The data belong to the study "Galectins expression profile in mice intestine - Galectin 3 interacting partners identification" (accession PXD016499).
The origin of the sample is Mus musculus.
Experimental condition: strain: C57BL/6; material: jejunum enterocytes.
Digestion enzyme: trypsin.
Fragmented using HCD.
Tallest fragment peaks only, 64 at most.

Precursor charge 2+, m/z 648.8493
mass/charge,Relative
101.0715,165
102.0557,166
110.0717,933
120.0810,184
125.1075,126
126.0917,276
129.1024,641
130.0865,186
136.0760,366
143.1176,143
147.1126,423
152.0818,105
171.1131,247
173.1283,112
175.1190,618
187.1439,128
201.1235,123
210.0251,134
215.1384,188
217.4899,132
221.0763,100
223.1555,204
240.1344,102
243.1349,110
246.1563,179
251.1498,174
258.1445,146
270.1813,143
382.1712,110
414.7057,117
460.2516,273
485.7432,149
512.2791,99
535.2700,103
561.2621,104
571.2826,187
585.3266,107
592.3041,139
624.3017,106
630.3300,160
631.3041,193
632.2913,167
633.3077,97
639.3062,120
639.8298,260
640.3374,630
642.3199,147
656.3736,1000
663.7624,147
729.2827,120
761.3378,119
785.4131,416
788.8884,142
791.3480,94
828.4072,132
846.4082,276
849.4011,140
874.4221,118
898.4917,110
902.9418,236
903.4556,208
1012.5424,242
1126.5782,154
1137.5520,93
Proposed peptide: (ac)-KNNLEPVPSTR
Assignment confidence: fairly high
Mods: acetylation on the N-terminus
Molecular formula: C55H93N17O19
Matched intensity: 32%
Cleavages seen: 7 of 10
Neutral mass: 1295.684 Da
Residues the ladder does not order: P6-V7, P8-T10
Assignments: 175.1190 (y1); 460.2516 (y4); 656.3736 (y6); 785.4131 (y7); 898.4917 (y8); 1012.5424 (y9); 1126.5782 (y10); 171.1131 (b1); 512.2791 (b4); 382.1712 (b3-NH3); 624.3017 (b5-NH3); 143.1176 (a1); 640.3374 (precursor-NH3++); 102.0557 (imm. E)